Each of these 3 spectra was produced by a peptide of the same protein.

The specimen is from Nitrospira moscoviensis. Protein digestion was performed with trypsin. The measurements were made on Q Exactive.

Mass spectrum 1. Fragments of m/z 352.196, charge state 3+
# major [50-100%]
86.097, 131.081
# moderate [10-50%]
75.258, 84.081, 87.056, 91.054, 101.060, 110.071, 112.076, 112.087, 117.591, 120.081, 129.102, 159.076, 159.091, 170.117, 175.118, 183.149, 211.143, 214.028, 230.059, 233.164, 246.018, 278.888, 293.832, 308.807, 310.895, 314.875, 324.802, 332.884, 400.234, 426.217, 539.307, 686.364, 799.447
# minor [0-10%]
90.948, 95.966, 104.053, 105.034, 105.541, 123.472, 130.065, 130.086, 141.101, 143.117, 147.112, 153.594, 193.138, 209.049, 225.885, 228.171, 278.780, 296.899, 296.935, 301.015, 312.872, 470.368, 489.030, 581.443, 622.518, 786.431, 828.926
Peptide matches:
* SAPLFLNHR - secure, 99%
Labelled peaks:
* 86.097 = imm. L/I
* 87.056 = imm. N
* 110.071 = imm. H
* 112.087 = imm. R-NH3
* 120.081 = imm. F
* 131.081 = a2
* 159.076 = b2
* 175.118 = y1
* 400.234 = y6(2+)
* 426.217 = y3
* 539.307 = y4
* 686.364 = y5
* 799.447 = y6

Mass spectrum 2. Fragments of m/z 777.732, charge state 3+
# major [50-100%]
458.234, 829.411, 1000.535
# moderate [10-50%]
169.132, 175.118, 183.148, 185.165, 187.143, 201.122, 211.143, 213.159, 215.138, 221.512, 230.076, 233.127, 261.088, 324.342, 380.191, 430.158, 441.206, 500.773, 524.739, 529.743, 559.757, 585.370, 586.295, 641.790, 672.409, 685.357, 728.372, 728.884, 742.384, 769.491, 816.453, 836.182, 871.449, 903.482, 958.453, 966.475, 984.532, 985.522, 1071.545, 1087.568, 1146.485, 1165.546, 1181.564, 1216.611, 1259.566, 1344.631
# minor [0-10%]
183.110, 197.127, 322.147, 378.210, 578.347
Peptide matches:
* VLTKDDAGALMESPSGSSPLSLR - secure, 99%
Labelled peaks:
* 175.118 = y1
* 185.165 = a2
* 213.159 = b2
* 500.773 = y10(2+)
* 585.370 = y5
* 672.409 = y6
* 816.453 = y8
* 871.449 = b9
* 903.482 = y9
* 984.532 = b10
* 1000.535 = y10
* 1087.568 = y11
* 1216.611 = y12

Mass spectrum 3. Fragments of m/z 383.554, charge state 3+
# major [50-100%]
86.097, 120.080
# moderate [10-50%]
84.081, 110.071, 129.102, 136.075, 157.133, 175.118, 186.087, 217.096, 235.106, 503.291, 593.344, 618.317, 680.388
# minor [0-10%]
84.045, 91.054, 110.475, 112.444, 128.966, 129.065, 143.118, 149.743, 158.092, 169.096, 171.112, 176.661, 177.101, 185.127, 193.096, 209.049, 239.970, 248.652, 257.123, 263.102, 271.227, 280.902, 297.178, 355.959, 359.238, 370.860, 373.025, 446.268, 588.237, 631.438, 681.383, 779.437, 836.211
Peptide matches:
* LAGGAVSPHALR - secure, 99%
Labelled peaks:
* 86.097 = imm. L/I
* 110.071 = imm. H
* 157.133 = a2
* 158.092 = y1-NH3
* 175.118 = y1
* 185.127 = b2
* 186.087 = internal AGG
* 248.652 = y4(2+)
* 257.123 = internal AGGA
* 297.178 = y5(2+)
* 359.238 = y3
* 593.344 = y5
* 680.388 = y6

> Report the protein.
Tyrosine recombinase XerC (xerC, A0A0K2G7R0).

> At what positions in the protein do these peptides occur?
VLTKDDAGALMESPSGSSPLSLR (114-136), SAPLFLNHR (208-216), LAGGAVSPHALR (236-247).

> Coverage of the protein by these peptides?
44 of 313 residues, which is 14%.